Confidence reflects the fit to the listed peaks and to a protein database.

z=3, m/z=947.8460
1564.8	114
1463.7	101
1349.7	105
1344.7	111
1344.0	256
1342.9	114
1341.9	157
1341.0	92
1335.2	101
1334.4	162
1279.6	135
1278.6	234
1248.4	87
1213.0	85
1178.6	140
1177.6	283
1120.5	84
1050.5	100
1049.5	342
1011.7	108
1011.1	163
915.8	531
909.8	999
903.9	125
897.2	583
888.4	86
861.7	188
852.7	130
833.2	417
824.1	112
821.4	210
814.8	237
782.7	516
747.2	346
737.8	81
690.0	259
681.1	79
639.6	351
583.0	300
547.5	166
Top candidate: [+304.2071]-K[+304.2071]AEGVALTNATGAVESTSQAGDR
Confidence: confident
Modifications: a TMTpro tag on the N-terminus and a TMTpro tag on K1 | Mass error: +1.3 ppm | Backbone bonds with an ion: 13 of 22 | From protein: Protein kinase C and casein kinase substrate in neurons protein 1 (PACSIN1, Q9BY11) | Species: Homo sapiens | Residues the ladder does not order: K1-V5, V14-E15, S16-Q19, G21-D22
Peak annotations:
b5^2	547.5
b6^2	583.0
b7^2 or y13^2	639.6
b8-H2O^2	681.1
b8^2	690.0
b9^2	747.2
b10^2 or y16^2	782.7
y8	821.4
b11-H2O^2	824.1
b11^2	833.2
b12-H2O^2	852.7
b12^2	861.7
b13^2	897.2
a3	909.8
b15^2	1011.1
y10	1049.5
y10 M+1	1050.5
y11	1120.5
y12	1177.6
y12 M+1	1178.6
b19^2	1213.0
b20^2	1248.4
y13	1278.6
y13 M+1	1279.6
b22^2	1334.4
y14	1349.7
y15	1463.7
y16	1564.8

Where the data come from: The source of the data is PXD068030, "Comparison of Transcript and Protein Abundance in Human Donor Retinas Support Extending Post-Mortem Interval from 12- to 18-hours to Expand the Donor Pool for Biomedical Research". organism=Homo sapiens. Recorded for this sample: material: retina (macular punch inferior to fovea); mixed in multiplex: post-mortem interval 12 h and 18 h, 7 donors; fraction: high pH fraction 27% acetonitrile. Proteolysis was carried out with trypsin. Fragmentation: CID; instrument: Orbitrap Eclipse. MS2 resolution: low (0.5 m/z tolerance).